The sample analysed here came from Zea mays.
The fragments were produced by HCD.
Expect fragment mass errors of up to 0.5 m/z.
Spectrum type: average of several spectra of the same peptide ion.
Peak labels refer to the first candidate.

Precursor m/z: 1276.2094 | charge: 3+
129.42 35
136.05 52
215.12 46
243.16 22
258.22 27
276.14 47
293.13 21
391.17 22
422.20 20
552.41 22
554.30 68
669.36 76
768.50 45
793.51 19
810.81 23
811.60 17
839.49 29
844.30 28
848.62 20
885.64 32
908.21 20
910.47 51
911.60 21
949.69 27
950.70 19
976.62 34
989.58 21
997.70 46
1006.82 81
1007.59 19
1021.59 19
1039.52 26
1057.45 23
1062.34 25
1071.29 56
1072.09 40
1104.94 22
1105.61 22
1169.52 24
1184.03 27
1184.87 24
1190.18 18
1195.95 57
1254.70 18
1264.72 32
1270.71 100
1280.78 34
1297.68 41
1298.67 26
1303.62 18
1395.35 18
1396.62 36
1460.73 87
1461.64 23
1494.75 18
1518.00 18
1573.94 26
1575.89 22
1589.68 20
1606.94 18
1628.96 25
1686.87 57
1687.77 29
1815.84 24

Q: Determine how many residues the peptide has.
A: It has 31 residues.

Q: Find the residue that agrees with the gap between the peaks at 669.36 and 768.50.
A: Gap 99.14: valine (V), residue mass 99.07.

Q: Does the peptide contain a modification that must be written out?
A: Nope.

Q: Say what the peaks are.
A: Y immonium at 136.05, a2 at 215.12, b2 at 243.16, y2-18 at 258.22, y2 at 276.14, y3 at 391.17, y4 at 554.30, y5 at 669.36, y6 at 768.50, b6 at 793.51, y7 at 839.49, b20^3 or y14^2 at 844.30, y8 at 910.47, y8 M+1 at 911.60, b16-18^2 at 997.70, b16^2 at 1006.82, y9-18 or y17-18^2 at 1021.59, y9 at 1039.52, b17-18^2 at 1062.34, b17^2 at 1071.29, b19^2 at 1184.03, y29^3 at 1195.95, y11 at 1297.68, y11 M+1 at 1298.67, y12 at 1460.73, y12 M+1 at 1461.64, b24^2 at 1494.75, y25^2 at 1518.00, y13 at 1589.68, y14 at 1686.87, y14 M+1 at 1687.77, y15 at 1815.84

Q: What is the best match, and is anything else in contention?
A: EIYEEEDKGERLEFEDEPEYEEEAAVDYDEK - 99%

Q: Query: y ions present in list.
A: y2, y3, y4, y5, y6, y7, y8, y9, y11, y12, y13, y14, y15, y25 and y29.